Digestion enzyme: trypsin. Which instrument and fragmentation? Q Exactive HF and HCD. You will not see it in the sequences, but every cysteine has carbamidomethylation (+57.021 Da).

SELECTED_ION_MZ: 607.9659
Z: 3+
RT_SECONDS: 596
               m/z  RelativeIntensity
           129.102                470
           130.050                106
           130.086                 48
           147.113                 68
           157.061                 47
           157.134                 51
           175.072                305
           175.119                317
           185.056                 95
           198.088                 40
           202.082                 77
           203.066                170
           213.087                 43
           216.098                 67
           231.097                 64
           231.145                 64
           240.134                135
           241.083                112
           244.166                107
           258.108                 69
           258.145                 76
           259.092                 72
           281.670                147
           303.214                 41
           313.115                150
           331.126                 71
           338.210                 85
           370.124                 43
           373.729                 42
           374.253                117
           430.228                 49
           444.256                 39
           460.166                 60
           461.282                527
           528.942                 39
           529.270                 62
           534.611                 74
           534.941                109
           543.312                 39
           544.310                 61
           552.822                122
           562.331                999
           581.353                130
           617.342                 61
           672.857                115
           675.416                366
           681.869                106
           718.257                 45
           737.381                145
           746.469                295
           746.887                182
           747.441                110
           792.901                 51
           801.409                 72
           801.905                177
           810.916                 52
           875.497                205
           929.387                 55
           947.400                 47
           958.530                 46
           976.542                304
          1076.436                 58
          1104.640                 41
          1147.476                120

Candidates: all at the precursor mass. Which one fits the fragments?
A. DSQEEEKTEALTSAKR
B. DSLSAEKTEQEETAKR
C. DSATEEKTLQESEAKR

A - DSQEEEKTEALTSAKR.

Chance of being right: 0.99
Fragment annotation: a2 175.072, y1 175.119, b2-H2O 185.056, SQ-H2O internal 198.088, b2 203.066, TE-H2O internal 213.087, SQ internal 216.098, TE internal 231.097, y4++ 231.145, EK-H2O internal 240.134, EE-H2O internal 241.083, QE internal 258.108, EK internal 258.145, EE internal 259.092, y5++ 281.670, y2 303.214, b3-H2O 313.115, b3 331.126, y6++ 338.210, y7++ 373.729, y3 374.253, KTEA internal 430.228, y4-NH3 444.256, b4 460.166, y4 461.282, y10++ 552.822, y5 562.331, y11++ 617.342, y12-H2O++ 672.857, y6 675.416, y12++ 681.869, b6 718.257, y13-H2O++ 737.381, y14-H2O++ 801.409, y14-NH3++ 801.905, y8 875.497, b8-H2O 929.387, b8 947.400, y9-H2O 958.530, y9 976.542, b9 1076.436, y10 1104.640, b10 1147.476